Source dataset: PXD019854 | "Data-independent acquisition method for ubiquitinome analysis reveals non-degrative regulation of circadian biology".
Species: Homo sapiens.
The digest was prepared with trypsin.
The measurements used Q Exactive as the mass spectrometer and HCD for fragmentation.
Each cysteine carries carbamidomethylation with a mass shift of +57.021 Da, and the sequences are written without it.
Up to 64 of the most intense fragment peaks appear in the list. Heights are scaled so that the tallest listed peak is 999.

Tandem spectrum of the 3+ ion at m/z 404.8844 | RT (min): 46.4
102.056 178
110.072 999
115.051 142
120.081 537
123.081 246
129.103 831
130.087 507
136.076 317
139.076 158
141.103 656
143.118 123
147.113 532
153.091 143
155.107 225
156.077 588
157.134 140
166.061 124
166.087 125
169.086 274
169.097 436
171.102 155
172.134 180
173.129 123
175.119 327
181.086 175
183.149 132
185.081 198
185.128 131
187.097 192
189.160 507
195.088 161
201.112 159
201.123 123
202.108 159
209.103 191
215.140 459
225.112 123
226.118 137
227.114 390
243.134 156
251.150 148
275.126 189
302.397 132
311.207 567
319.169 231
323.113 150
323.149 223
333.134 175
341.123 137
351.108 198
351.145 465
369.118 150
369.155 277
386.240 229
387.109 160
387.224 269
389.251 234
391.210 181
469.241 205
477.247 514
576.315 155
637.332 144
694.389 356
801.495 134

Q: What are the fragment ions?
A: imm. E at 102.056 | imm. H at 110.072 | imm. Y at 136.076 | y1 at 156.077 | y2-H2O at 209.103 | y4-H2O^2 at 226.118 | y2 at 227.114 | y6^2 at 319.169 | y4 at 469.241 | b3 at 477.247 | b4 at 576.315 | y6 at 637.332

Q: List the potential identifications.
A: {"K(+114.04)YAVPALEAH": 0.99}

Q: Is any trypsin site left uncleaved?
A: No.

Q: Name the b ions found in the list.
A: b3 and b4.